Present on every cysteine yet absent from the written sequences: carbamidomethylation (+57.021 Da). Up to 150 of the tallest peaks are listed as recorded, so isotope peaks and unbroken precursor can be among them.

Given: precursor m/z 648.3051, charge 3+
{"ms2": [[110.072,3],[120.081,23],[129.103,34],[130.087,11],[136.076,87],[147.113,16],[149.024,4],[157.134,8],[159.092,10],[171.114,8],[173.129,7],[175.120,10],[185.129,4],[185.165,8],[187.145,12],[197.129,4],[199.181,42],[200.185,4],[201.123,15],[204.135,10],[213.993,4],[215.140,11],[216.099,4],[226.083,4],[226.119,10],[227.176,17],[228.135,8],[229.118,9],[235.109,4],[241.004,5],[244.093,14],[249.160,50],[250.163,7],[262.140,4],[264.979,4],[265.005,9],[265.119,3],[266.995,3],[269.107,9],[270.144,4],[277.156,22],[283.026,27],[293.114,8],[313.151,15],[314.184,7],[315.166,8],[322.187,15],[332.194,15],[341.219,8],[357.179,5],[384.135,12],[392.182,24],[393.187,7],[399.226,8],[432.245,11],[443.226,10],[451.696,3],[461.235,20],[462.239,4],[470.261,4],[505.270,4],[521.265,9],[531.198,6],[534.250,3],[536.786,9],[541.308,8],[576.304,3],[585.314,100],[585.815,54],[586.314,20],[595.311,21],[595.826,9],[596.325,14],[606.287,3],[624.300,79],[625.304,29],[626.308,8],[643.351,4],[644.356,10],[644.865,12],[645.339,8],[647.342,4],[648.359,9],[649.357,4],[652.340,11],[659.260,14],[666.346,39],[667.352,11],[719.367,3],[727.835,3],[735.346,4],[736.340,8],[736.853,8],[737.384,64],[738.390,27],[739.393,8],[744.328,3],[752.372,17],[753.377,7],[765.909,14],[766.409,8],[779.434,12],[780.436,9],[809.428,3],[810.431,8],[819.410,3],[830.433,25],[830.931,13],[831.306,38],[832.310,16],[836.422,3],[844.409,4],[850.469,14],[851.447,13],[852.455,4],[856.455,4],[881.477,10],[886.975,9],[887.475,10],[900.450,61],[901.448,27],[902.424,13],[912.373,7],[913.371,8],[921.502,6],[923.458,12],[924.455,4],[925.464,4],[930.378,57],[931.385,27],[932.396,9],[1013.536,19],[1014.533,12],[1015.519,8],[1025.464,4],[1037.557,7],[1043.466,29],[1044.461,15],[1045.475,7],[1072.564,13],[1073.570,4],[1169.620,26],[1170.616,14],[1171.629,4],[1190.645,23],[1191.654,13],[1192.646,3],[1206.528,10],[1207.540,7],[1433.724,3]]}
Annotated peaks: 110.072 is imm(H) | 120.081 is imm(F) | 129.103 is y1-H2O | 130.087 is y1-NH3 | 136.076 is imm(Y) | 147.113 is y1 | 204.135 is y2 | 216.099 is QD-CO internal | 244.093 is QD internal | 249.160 is LY-CO internal | 250.163 is LY-CO internal M+1 | 265.119 is YE-CO internal | 269.107 is b2 | 277.156 is LY internal | 293.114 is YE internal | 314.184 is y3-H2O | 315.166 is y3-NH3 | 332.194 is y3 | 384.135 is b3 | 443.226 is y4-H2O | 461.235 is y4 | 462.239 is y4 M+1 | 531.198 is b4 | 576.304 is y10-H2O++ | 585.314 is y10++ | 585.815 is y10++ M+1 | 586.314 is y10++ M+2 | 606.287 is y5-H2O | 624.300 is y5 | 625.304 is y5 M+1 | 626.308 is y5 M+2 | 659.260 is b5 | 719.367 is y6-H2O | 737.384 is y6 | 738.390 is y6 M+1 | 739.393 is y6 M+2 | 831.306 is b7 | 832.310 is b7 M+1 | 900.450 is y7 | 901.448 is y7 M+1 | 912.373 is b8-H2O | 930.378 is b8 | 931.385 is b8 M+1 | 932.396 is b8 M+2 | 1013.536 is y8 | 1014.533 is y8 M+1 | 1025.464 is b9-H2O | 1043.466 is b9 | 1044.461 is b9 M+1 | 1169.620 is y10 | 1170.616 is y10 M+1 | 1171.629 is y10 M+2 | 1206.528 is b10 | 1207.540 is b10 M+1
Assignment: MHDFQDGVLYLYEQGK
Chance of being right: 99%
Modifications: none; Chemical formula: C88H127N21O27S; Calculated monoisotopic mass: 1941.8931 Da; Error: +0.2 ppm; Bonds covered: 14 of 15; Protein: Vacuolar protein sorting-associated protein 11 homolog (VPS11, Q9H270); Measured neutral mass: 1941.893 Da; Order not shown by the fragments: M1-H2

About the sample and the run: Sampled organism(s): Homo sapiens. Fragmentation by HCD.